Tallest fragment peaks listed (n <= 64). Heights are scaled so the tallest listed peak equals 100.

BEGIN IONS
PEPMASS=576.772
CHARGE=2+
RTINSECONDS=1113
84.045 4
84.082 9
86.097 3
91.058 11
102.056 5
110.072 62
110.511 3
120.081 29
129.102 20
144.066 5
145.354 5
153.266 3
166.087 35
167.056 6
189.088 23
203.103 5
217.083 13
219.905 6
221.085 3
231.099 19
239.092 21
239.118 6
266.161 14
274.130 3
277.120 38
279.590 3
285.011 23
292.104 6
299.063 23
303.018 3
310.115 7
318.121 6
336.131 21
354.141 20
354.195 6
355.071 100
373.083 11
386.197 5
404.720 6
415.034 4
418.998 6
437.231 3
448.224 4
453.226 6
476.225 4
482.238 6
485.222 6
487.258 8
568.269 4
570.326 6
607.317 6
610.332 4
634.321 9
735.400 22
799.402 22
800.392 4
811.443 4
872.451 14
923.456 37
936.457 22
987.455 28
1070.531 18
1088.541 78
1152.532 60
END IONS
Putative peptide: DTHKKM(+15.99)TEF, probability 0.99
Elemental formula: C49H77N13O17S; Monoisotopic mass: 1151.5281 Da; Explained intensity: 48%; Cleavages seen: 5 of 8; Order not shown by the fragments: D1-T2, M6-E8
Labelled peaks:
* 84.045 = Imm-E-H2O
* 84.082 = Imm-K-NH3
* 102.056 = Imm-E
* 110.072 = Imm-H
* 120.081 = Imm-F
* 166.087 = y1+
* 189.088 = a2+
* 217.083 = b2+
* 277.120 = y2-H2O+
* 336.131 = b3-H2O+
* 354.141 = b3+
* 482.238 = b4+
* 485.222 = b8-H2O++
* 610.332 = b5+
* 735.400 = y6-CH4SO+
* 799.402 = y6+
* 923.456 = b8-CH4SO+
* 936.457 = y7+
* 987.455 = b8+
* 1152.532 = parent+

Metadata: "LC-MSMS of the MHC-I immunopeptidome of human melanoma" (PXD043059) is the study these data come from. Species sampled: Homo sapiens. Recorded for this sample: extract: MHC class I immunoprecipitated peptides. The peptides were measured without protease digestion. Spectrometer: orbitrap.